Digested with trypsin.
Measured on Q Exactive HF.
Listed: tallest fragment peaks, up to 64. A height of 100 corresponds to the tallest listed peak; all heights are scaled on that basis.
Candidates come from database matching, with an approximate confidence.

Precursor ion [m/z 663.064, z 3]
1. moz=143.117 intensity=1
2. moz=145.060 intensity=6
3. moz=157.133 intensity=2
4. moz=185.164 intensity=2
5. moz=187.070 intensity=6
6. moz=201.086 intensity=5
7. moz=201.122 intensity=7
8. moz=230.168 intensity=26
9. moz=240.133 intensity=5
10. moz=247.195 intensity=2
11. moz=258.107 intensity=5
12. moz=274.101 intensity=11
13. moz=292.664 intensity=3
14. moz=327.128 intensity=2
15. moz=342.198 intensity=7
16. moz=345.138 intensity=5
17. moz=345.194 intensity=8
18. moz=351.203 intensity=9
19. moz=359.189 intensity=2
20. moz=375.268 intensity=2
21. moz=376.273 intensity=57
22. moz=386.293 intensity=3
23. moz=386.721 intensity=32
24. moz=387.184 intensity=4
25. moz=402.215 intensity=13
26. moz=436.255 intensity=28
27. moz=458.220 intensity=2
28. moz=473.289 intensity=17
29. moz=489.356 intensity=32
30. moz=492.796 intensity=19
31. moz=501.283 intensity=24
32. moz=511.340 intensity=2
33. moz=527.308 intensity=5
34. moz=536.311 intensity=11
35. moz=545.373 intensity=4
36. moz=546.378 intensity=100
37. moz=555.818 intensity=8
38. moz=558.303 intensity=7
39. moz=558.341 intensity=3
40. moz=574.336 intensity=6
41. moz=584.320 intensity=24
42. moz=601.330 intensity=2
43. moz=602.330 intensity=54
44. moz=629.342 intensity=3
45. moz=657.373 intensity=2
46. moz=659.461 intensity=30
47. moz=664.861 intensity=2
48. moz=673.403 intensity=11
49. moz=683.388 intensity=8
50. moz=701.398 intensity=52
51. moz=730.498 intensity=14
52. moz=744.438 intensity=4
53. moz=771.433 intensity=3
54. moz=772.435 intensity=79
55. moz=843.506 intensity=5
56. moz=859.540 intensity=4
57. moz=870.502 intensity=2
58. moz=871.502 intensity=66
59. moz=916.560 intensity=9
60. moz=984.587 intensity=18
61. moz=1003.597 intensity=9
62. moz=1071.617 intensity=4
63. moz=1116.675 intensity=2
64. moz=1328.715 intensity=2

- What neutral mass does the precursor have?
  The expression (m/z − 1.00728) × 3 evaluates to 1986.170 Da.

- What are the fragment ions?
  internal SG 145.060, internal GE 187.070, internal EA 201.086, internal VT 201.122, tag ion 230.168, internal GEA 258.107, internal SGE 274.101, internal SGEA 345.138, b1 345.194, y1 376.273, internal ISGE 387.184, b2 402.215, a3 473.289, y2 489.356, b3 501.283, y3 546.378, a4 574.336, b4-H2O 584.320, b4 602.330, y4 659.461, a5 673.403, b5-H2O 683.388, b5 701.398, y5 730.498, a6 744.438, b6 772.435, a7 843.506, y6 859.540, b7 871.502, y7 916.560, b8 984.587, y8 1003.597, b9 1071.617, y9 1116.675, b12 1328.715

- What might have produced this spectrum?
  (tmt)-DGVTVAVISGEALGIK(tmt) [99%]

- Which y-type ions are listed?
  y1, y2, y3, y4, y5, y6, y7, y8 and y9.

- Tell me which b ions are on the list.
  b1, b2, b3, b4, b5, b6, b7, b8, b9 and b12.

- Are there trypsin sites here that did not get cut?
  Zero.